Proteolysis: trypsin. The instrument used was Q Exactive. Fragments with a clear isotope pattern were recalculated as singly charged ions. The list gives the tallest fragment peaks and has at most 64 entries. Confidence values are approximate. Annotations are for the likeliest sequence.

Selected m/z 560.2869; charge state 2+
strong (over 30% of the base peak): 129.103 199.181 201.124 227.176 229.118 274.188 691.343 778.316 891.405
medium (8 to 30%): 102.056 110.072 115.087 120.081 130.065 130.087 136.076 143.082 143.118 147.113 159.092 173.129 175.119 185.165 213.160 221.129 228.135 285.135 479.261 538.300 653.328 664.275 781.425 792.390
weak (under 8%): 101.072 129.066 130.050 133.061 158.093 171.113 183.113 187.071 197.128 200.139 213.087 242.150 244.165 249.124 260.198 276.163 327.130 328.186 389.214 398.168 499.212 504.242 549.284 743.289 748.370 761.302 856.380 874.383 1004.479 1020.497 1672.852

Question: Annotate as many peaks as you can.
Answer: 147.113 y1 +K, 479.261 y4 +NAF, 691.343 y6 +PD, 792.390 y7 +T, 1020.497 y9 +EV, 229.118 b2 +VE, 328.186 b3 +V, 129.103 y1-H2O, 130.087 y1-NH3, 201.124 a2, 327.130 int PDN, 398.168 int PDNA, 102.056 immonium E, 120.081 immonium F

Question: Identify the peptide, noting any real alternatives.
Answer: {"VEVTPDNAFK": 0.99}